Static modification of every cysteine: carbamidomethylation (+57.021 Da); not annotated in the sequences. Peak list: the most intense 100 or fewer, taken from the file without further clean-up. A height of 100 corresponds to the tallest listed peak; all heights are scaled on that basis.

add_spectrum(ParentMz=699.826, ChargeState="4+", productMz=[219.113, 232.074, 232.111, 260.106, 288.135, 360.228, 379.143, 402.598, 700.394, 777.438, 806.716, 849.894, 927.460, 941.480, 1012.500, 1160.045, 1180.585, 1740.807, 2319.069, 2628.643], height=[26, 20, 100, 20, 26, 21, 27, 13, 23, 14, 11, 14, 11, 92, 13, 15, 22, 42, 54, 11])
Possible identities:
1) FACVSGSYALHDNANWIRAEENSGK, 60%
Neutral mass: 2795.275 Da
Assignments: 219.113 b2 | 379.143 b3 | 806.716 y22+++ | 927.460 y16++ | 1160.045 y21++ | 1740.807 y15 | 2319.069 y21

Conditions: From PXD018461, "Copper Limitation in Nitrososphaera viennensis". The sample was sourced from Nitrososphaera viennensis EN76. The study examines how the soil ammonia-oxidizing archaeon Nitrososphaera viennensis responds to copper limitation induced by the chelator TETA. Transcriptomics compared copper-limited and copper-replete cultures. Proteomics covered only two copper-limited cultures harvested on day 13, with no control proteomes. Experimental condition: strain: EN76; material: cells; treatment: copper limitation (TETA chelator); time: 13 days; extract: TRIzol protein extract. Digestion protease: trypsin. Source instrument: Q Exactive Plus. Note that fragments of known charge are reported as if singly charged.